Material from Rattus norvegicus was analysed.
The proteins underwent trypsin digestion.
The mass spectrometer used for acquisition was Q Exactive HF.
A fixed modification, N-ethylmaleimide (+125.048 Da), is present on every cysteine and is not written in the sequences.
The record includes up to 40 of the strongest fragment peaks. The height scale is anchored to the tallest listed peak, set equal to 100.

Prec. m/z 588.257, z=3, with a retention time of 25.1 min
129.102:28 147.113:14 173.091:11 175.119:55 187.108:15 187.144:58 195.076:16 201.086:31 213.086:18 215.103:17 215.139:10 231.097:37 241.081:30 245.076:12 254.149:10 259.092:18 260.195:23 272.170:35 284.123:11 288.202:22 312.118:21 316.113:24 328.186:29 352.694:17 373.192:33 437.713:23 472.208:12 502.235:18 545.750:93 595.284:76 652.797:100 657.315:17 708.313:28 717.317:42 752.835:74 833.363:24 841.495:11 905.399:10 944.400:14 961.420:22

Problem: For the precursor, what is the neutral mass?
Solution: 1761.749 Da, found by subtracting 1.00728 from the m/z and multiplying the difference by 3.

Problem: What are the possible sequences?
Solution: {"EEAEDVSEEAPMRDR": "99%"}

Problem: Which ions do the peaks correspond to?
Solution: {"internal-EA-CO": 173.091, "y1": 175.119, "internal-VS": 187.108, "internal-EA": 201.086, "internal-DV": 215.103, "a2": 231.097, "b2-H2O": 241.081, "internal-ED": 245.076, "b2": 259.092, "b3-H2O": 312.118, "internal-AED": 316.113, "y6(2+)": 373.192, "y7(2+)": 437.713, "y8(2+)": 502.235, "y9(2+)": 545.750, "y10(2+)": 595.284, "y11(2+)": 652.797, "y5-NH3": 657.315, "y12-H2O(2+)": 708.313, "y12(2+)": 717.317, "y13(2+)": 752.835}

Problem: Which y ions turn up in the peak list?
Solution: y1, y6, y7, y8, y9, y10, y11, y12 and y13.

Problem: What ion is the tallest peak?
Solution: m/z 652.797 represents y11(2+), namely the last 11 residues (DVSEEAPMRDR), charge 2+.